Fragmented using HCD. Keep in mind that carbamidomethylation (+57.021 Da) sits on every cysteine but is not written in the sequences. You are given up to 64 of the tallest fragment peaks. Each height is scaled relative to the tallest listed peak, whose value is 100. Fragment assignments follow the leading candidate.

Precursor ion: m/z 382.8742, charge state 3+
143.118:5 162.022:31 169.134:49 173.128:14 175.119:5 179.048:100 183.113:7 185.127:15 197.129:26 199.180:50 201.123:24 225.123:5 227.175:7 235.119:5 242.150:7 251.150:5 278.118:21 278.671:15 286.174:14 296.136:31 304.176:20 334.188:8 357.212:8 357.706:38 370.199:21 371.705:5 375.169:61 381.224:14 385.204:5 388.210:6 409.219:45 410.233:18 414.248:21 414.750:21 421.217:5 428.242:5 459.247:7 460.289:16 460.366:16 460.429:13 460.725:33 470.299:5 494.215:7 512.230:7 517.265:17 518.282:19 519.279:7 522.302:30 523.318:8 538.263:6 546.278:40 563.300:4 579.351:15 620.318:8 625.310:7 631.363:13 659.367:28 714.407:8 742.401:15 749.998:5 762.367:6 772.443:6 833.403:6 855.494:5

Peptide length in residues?
Residues: 10.

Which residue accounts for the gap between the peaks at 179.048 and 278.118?
The match is valine (V): gap 99.070, residue mass 99.068.

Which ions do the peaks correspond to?
y1 at 179.048, y2 at 278.118, y3 at 375.169, y4 at 512.230, y5 at 625.310, y6 at 762.367, y7 at 833.403, y8^2+ at 460.725, y9^2+ at 517.265, b2 at 227.175, b5 at 522.302, b7 at 772.443, y4-H2O at 494.215, a2 at 199.180, internal SAH at 296.136, internal HPV at 334.188, internal HIH at 388.210, internal ISAH at 409.219, internal AHIH at 459.247

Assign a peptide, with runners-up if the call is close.
IISAHIHPVC, very strong